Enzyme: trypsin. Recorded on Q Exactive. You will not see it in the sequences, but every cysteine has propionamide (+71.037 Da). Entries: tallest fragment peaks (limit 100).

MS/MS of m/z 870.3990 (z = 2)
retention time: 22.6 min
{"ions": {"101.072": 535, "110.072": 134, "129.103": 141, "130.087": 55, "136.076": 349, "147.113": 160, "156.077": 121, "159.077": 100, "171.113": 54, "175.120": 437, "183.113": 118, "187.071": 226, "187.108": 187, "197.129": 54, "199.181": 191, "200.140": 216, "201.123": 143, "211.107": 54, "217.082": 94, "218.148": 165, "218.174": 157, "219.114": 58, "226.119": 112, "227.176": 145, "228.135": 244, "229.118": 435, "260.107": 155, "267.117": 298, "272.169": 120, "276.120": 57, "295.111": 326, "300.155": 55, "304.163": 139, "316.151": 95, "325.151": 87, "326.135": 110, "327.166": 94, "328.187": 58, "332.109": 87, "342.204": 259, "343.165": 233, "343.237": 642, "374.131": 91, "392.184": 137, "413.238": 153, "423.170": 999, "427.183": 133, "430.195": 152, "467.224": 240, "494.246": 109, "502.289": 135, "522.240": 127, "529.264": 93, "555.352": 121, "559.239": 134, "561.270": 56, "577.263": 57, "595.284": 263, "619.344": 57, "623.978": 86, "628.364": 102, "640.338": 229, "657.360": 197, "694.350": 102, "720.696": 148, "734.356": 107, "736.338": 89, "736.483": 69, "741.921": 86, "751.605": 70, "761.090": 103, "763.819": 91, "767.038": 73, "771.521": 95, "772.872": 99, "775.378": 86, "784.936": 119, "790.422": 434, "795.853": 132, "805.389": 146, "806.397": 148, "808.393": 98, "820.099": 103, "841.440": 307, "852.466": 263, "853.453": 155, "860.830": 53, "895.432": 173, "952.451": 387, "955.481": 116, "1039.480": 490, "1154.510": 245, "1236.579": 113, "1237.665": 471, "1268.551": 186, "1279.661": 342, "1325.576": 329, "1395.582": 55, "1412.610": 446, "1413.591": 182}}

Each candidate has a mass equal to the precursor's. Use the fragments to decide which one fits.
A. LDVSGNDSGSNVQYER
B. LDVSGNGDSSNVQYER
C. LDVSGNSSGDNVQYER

A fits best. Matched b and y ion counts: 15 for A, 13 for B and 12 for C.

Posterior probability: 99%
Annotation: immonium Q (101.072), immonium Y (136.076), y1 (175.120), a2 (201.123), b2-H2O (211.107), b2 (229.118), y2 (304.163), b3 (328.187), SGND internal (374.131), y3 (467.224), y4 (595.284), y5 (694.350), y6 (808.393), y7 (895.432), y8 (952.451), y9 (1039.480), y10 (1154.510), y11 (1268.551), y12 (1325.576), y13-NH3 (1395.582), y13 (1412.610)